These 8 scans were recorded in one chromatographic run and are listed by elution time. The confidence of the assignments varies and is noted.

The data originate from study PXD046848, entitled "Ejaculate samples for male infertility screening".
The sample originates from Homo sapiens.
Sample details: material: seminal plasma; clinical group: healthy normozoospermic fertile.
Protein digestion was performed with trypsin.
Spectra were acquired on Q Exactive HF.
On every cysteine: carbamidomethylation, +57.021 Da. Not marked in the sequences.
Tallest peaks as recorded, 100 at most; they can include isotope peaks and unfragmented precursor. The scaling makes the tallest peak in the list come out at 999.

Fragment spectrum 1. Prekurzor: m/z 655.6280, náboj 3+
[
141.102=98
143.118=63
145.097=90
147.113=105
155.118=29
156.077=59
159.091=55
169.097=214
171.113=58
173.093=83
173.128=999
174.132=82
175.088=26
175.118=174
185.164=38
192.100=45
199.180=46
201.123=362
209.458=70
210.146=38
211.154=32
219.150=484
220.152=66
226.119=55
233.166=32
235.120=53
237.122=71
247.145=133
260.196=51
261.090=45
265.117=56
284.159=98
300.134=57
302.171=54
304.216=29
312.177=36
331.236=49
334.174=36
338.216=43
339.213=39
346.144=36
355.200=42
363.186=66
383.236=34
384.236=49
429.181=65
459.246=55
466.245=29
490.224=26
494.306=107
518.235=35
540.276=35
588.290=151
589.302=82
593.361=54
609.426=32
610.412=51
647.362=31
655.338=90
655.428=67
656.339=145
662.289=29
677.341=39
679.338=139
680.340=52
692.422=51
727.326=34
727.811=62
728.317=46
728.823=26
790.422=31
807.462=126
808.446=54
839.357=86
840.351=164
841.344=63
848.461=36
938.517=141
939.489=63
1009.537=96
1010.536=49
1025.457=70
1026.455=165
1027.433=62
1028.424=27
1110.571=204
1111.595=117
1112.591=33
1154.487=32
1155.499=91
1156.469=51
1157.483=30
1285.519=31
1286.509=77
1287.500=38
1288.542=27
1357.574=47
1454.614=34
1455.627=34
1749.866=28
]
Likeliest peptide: no peptide assigned

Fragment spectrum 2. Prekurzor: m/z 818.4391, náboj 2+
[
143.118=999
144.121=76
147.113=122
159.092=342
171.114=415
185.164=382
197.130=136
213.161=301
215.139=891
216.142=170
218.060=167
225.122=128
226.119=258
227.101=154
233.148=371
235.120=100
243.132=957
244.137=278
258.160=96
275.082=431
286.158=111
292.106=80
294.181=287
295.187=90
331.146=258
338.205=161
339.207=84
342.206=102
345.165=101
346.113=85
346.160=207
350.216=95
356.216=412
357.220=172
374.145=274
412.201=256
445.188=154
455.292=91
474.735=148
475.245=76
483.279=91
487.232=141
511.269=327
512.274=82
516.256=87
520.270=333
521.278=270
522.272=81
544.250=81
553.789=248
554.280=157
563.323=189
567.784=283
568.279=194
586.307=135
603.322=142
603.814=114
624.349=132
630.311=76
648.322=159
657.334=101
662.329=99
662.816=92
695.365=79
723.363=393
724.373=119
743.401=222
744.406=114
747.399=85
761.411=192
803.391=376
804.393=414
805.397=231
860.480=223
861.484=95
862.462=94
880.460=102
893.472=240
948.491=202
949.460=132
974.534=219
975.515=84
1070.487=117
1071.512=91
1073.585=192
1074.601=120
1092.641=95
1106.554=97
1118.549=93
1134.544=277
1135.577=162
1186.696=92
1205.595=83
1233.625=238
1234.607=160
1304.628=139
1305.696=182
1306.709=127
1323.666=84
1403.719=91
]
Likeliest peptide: AVCGGVLVHPQWVLT
Confidence: secure
Other candidates: none found
Fragment matches: 143.12 a(2) | 215.14 y(2)-H2O | 171.11 b(2) | 233.15 y(2) | 159.09 imm W | 374.15 int(VCGG) | 331.15 b(3) | 893.47 b(9) | 743.40 y(6) | 216.14 y(2)-H2O+i | 445.19 b(5) | 1304.63 b(12) | 624.35 int(PQWVL) | 744.41 y(6)+i | 880.46 y(7) | 657.33 b(7) | 350.22 int(LVH) | 862.46 y(7)-H2O | 1118.55 b(11) | 1403.72 b(13) | 516.26 a(6) | 544.25 b(6) | 144.12 a(2)+i

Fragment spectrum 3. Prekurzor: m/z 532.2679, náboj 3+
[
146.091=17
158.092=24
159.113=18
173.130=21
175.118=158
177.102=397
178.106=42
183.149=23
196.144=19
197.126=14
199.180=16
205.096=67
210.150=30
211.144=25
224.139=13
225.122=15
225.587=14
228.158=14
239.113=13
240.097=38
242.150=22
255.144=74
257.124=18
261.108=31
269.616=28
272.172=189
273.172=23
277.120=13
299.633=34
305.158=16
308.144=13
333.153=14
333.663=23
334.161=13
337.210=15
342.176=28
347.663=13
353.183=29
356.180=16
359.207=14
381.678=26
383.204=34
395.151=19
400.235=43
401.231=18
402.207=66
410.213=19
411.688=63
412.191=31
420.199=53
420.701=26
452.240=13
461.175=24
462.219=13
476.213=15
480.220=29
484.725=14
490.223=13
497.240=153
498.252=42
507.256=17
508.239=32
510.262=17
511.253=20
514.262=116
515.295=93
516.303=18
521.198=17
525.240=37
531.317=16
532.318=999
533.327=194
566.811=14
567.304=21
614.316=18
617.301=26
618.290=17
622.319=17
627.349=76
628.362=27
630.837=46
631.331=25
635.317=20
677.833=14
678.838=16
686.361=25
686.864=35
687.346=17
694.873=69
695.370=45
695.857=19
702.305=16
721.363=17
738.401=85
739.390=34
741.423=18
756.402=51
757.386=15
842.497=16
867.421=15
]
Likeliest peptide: GFQQLLQELNQPR with an aluminium ion in place of three protons (+23.958 Da) (unlocalised)
Confidence: probable
Other candidates: none found
Fragment matches: 177.10 a(2) | 272.17 y(2) | 175.12 y(1) | 497.24 y(4)-NH3 | 514.26 y(4) | 627.35 y(5) | 255.14 y(2)-NH3 | 205.10 b(2) | 400.24 y(3) | 178.11 a(2)+i | 383.20 y(3)-NH3 | 381.68 y(6)-H2O^2 | 158.09 y(1)-NH3 | 511.25 y(8)^2 | 395.15 int(LQE(al)) | 695.86 y(11)^2 | 687.35 y(11)-NH3^2 | 305.16 a(3) | 333.15 b(3)

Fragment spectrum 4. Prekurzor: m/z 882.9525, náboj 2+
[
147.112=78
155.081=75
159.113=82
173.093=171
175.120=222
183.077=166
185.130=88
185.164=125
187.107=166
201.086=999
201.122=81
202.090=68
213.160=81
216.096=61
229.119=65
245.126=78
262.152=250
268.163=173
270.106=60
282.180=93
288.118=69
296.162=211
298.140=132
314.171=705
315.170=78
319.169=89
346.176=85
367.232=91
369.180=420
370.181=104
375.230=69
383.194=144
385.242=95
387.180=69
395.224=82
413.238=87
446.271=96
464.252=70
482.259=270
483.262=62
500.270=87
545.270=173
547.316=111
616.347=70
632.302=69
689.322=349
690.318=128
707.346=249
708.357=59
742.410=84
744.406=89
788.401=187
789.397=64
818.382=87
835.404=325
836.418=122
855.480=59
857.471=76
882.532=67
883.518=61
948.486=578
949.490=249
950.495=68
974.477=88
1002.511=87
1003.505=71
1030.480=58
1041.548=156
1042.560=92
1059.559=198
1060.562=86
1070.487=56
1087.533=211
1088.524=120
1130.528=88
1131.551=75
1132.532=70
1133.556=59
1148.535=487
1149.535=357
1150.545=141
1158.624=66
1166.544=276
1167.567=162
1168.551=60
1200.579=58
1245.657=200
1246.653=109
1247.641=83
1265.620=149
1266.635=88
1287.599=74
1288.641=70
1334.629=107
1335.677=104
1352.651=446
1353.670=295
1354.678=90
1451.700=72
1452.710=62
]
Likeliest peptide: EALVSVW(diox)LQCTAISR
Confidence: probable
Other candidates: none found
Fragment matches: 201.09 b(2) | 314.17 b(3) | 948.49 y(8) | 1148.54 y(9)-H2O | 1352.65 y(11) | 1149.54 y(9)-H2O+i | 689.32 y(6)-H2O | 835.40 y(7) | 1166.54 y(9) | 482.26 b(5)-H2O | 262.15 y(2) | 949.49 y(8)+i | 707.35 y(6) | 175.12 y(1) | 296.16 b(3)-H2O | 173.09 a(2) | 183.08 b(2)-H2O | 187.11 int(VS) | 1265.62 y(10) | 1150.55 y(9)-H2O+2i | 185.16 int(LV-CO) | 547.32 y(5) | 1334.63 y(11)-H2O | 446.27 y(4) | 385.24 a(4) | 500.27 b(5) | 413.24 b(4) | 818.38 y(7)-NH3 | 395.22 b(4)-H2O | 159.11 int(VS-CO) | 213.16 int(LV) | 201.12 int(IS) | 315.17 b(3)+i | 245.13 y(2)-NH3 | 1451.70 y(12) | 375.23 y(3) | 950.50 y(8)+2i | 202.09 b(2)+i | 483.26 b(5)-H2O+i | 1452.71 y(12)+i | 1200.58 b(10)-H2O

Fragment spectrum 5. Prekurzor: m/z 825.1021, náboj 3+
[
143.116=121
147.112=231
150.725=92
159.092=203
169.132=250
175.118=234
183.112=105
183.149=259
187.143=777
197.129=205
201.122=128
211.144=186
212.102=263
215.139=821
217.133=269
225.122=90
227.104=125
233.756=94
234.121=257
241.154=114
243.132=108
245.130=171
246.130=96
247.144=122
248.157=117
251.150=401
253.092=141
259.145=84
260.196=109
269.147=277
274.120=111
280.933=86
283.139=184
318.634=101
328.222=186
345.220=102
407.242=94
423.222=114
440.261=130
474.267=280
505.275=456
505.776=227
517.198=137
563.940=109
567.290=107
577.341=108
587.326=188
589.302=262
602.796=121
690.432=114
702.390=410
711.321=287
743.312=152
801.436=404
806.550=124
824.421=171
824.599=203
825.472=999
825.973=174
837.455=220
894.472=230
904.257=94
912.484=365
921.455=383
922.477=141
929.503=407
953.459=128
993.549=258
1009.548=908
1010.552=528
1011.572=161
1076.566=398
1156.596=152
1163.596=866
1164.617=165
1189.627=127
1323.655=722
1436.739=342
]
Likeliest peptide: LHLSGIDAN(deam)PNALFPPVEFPAPR
Confidence: uncertain
Other candidates: LHLSGIDANPN(deam)ALFPPVEFPAPR (outside chance)
The doubt is over which residue is modified.
Fragment matches for the leading candidate: 1009.55 y(9) | 1010.55 y(9)+i | 505.28 y(9)^2 | 251.15 b(2) | 912.48 y(8) | 1436.74 y(13)-H2O | 217.13 b(4)-H2O^2 | 175.12 y(1) | 894.47 y(8)-H2O | 505.78 y(9)^2+i | 587.33 y(5) | 283.14 int(PNA) | 1156.60 y(10) | 922.48 b(9) | 440.26 y(4) | 602.80 b(12)^2 | 423.22 int(PPVE) | 567.29 b(11)^2

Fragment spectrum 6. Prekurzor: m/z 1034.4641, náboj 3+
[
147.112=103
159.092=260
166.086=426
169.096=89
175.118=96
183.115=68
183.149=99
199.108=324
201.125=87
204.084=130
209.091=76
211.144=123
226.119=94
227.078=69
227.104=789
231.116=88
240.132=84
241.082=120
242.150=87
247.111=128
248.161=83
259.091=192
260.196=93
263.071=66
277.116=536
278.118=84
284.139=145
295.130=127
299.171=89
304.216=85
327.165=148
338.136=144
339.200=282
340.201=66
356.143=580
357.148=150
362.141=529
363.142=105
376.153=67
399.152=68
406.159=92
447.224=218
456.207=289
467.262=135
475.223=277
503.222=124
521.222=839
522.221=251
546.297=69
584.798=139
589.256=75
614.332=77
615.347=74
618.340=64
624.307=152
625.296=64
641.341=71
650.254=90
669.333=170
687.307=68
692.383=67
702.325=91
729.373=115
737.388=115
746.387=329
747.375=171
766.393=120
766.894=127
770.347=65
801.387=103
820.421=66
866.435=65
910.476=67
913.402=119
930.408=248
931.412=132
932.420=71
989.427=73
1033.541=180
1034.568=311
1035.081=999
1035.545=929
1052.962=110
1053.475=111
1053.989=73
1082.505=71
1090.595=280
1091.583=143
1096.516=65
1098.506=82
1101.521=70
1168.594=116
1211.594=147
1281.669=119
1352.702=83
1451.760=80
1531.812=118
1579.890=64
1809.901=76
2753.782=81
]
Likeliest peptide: VM(ox)DLPTQEPALGTTCYASGWGSIEPEEF
Confidence: probable
Other candidates: none found
Fragment matches: 521.22 y(4) | 356.14 int(EPE) | 277.12 y(2)-H2O | 362.14 b(3) | 166.09 y(1) | 456.21 int(PTQE) | 339.20 int(PALG) | 475.22 b(4) | 159.09 imm W | 522.22 y(4)+i | 930.41 b(8) | 447.22 a(4) | 357.15 int(EPE)+i | 327.17 int(PTQ) | 1211.59 b(11) | 338.14 int(EPE-H2O) | 931.41 b(8)+i | 247.11 b(2) | 295.13 y(2) | 503.22 y(4)-H2O | 913.40 b(8)-NH3 | 363.14 b(3)+i | 801.39 b(7) | 406.16 y(3)-H2O | 650.25 y(5) | 242.15 int(ALG) | 278.12 y(2)-H2O+i | 1098.51 b(10) | 932.42 b(8)+2i | 376.15 int(M(ox)DL) | 340.20 int(PALG)+i

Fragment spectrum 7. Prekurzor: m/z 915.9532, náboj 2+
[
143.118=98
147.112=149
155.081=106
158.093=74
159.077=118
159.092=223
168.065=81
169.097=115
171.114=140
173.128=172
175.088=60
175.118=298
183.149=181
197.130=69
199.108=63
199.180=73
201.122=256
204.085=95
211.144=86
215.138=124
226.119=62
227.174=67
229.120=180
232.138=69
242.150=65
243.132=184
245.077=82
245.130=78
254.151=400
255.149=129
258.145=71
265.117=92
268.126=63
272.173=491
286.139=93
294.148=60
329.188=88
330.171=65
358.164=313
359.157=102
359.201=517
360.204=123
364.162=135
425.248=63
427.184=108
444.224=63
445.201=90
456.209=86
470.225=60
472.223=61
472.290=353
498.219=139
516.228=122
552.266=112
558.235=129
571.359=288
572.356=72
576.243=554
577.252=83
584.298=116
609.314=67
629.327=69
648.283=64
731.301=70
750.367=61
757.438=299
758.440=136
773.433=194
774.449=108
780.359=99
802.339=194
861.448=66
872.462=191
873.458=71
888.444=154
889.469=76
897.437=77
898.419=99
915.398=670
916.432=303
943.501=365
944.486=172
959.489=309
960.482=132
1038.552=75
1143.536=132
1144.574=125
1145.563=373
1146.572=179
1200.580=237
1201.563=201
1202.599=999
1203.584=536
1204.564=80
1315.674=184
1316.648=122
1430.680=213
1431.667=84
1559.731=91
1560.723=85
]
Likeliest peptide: ASLEDLGW(ox)ADWVLSPR
Confidence: favoured
Other candidates: none found
Fragment matches: 1202.60 y(10) | 359.20 y(3) | 272.17 y(2) | 254.15 b(3)-H2O | 1145.56 y(9) | 943.50 y(8) | 472.29 y(4) | 757.44 y(6) | 175.12 y(1) | 571.36 y(5) | 159.09 imm W | 1430.68 y(12) | 872.46 y(7) | 1315.67 y(11) | 1146.57 y(9)+i | 498.22 b(5)-H2O | 758.44 y(6)+i | 255.15 y(2)-NH3 | 360.20 y(3)+i | 516.23 b(5) | 159.08 b(2) | 286.14 int(DLG) | 1559.73 b(14) | 1560.72 b(14)+i | 158.09 y(1)-NH3 | 873.46 y(7)+i | 444.22 int(LGW(ox)A)

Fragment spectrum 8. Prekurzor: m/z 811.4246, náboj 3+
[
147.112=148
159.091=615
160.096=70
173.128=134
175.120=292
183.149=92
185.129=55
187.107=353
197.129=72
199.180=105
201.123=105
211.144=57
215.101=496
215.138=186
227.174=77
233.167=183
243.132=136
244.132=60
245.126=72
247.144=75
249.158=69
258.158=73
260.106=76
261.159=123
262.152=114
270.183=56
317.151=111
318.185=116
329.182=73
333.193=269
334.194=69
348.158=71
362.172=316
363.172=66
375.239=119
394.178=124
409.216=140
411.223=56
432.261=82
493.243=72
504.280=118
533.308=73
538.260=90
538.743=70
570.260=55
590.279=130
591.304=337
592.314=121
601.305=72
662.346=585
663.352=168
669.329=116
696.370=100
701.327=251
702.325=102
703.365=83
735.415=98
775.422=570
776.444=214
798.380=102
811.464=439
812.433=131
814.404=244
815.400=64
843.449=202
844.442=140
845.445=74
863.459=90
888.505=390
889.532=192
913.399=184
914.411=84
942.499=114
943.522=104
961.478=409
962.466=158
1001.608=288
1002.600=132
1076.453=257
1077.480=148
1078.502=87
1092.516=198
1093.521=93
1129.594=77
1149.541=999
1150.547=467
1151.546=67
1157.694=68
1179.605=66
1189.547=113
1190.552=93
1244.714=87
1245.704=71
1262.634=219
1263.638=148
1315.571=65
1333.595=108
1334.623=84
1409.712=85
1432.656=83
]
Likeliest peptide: EIVCVPSYLELWVFYTVWK via the M+1 peak
Confidence: probable
Other candidates: none found
Fragment matches: 159.09 imm W | 333.19 y(2) | 843.45 y(6) | 215.14 a(2) | 147.11 y(1) | 243.13 b(2) | 942.50 y(7) | 696.37 y(5) | 432.26 y(3) | 533.31 y(4) | 601.31 b(5) | 160.10 imm W+i | 334.19 y(2)+i